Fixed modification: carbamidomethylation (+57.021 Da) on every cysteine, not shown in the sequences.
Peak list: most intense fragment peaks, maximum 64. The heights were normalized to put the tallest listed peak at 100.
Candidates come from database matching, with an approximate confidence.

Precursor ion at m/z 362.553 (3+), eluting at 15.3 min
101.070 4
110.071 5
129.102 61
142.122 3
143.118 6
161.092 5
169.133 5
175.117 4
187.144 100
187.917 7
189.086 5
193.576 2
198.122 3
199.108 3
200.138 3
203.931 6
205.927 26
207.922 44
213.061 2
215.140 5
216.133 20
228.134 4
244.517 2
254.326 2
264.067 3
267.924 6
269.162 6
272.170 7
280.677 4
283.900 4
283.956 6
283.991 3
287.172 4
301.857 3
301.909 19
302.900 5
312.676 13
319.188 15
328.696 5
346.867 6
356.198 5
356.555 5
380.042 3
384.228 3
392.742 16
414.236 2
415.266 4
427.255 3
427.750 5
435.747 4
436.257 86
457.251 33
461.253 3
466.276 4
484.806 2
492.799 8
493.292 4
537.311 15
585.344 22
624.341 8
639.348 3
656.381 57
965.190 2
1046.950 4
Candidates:
- TISKAKGQPR, probability 99%
Modified residues: none
Formula: C46H84N16O14
Matched intensity: 54%
Measured neutral mass: 1084.637 Da
Order taken from the database: G7-Q8
Assignments:
101.070 4 Imm-Q
110.071 5 unassigned
129.102 61 unassigned
142.122 3 unassigned
143.118 6 unassigned
161.092 5 unassigned
169.133 5 unassigned
175.117 4 y1
187.144 100 a2
187.917 7 unassigned
189.086 5 unassigned
193.576 2 unassigned
198.122 3 internal SK-H2O
199.108 3 unassigned
200.138 3 internal KA
203.931 6 unassigned
205.927 26 unassigned
207.922 44 unassigned
213.061 2 unassigned
215.140 5 b2
216.133 20 internal SK
228.134 4 unassigned
244.517 2 unassigned
254.326 2 unassigned
264.067 3 unassigned
267.924 6 unassigned
269.162 6 internal SKA-H2O
272.170 7 y2
280.677 4 unassigned
283.900 4 unassigned
283.956 6 unassigned
283.991 3 unassigned
287.172 4 internal SKA
301.857 3 unassigned
301.909 19 unassigned
302.900 5 unassigned
312.676 13 unassigned
319.188 15 unassigned
328.696 5 y6 2+
346.867 6 unassigned
356.198 5 unassigned
356.555 5 unassigned
380.042 3 unassigned
384.228 3 y7-NH3 2+
392.742 16 y7 2+
414.236 2 unassigned
415.266 4 internal SKAK
427.255 3 y8-H2O 2+
427.750 5 y8-NH3 2+
435.747 4 unassigned
436.257 86 y8 2+
457.251 33 y4
461.253 3 unassigned
466.276 4 unassigned
484.806 2 unassigned
492.799 8 y9 2+
493.292 4 unassigned
537.311 15 unassigned
585.344 22 y5
624.341 8 unassigned
639.348 3 y6-NH3
656.381 57 y6
965.190 2 unassigned
1046.950 4 unassigned

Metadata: Species sampled: Homo sapiens. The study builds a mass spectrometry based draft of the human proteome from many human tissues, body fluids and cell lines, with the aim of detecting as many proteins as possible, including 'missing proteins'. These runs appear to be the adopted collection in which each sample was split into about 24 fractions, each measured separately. Peptides were produced with trypsin as the protease. Spectra were acquired by HCD fragmentation.